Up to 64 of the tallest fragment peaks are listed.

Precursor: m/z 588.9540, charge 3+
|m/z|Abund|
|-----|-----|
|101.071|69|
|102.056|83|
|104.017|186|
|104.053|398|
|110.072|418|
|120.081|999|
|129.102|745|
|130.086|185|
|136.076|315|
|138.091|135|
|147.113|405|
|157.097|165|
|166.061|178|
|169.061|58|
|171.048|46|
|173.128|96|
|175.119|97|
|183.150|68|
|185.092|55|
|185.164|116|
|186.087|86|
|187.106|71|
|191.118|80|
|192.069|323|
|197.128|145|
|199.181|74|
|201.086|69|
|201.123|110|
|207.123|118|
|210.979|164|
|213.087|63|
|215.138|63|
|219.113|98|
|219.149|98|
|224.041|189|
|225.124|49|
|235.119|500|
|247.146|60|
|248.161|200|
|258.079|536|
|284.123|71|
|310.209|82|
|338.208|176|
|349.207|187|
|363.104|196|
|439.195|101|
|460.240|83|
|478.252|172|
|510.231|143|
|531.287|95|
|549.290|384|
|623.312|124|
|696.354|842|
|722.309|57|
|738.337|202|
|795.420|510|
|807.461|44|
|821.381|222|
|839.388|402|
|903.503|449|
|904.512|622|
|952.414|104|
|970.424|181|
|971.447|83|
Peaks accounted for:
120.081  imm. F
696.354  y6
129.102  y1-H2O
795.420  y7
110.072  imm. H
147.113  y1
839.388  b8
104.053  imm. M
549.290  y5
821.381  b8-H2O
738.337  b7
248.161  y2
349.207  y3
130.086  y1-NH3
970.424  b9
478.252  y4
510.231  b5
623.312  b6
952.414  b9-H2O
439.195  b4
219.113  FA internal
219.149  VF-CO internal
531.287  y5-H2O
102.056  imm. E
460.240  y4-H2O
191.118  FA-CO internal
187.106  b2
284.123  b3-H2O
201.086  AE internal
247.146  VF internal
Likeliest peptide: VSDHAIDTMVFAETTK [99%]
PTMs: none
Chemical formula: C76H121N19O27S
Precursor mass error: +0.1 ppm
Intensity explained: 58%
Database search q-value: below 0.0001
Source protein: Uronate isomerase (uxaC, O34808)
Taxon: Bacillus subtilis
Residues whose order the peaks leave open: V1-S2, D3-H4

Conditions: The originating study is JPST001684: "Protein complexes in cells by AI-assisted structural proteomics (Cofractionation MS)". The biological source of the sample is Bacillus subtilis subsp. subtilis str. 168. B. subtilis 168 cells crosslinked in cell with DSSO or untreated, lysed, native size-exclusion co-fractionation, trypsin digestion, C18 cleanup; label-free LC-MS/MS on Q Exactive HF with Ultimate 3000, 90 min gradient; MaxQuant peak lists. Sample details: strain: 168. Digestion protease: trypsin.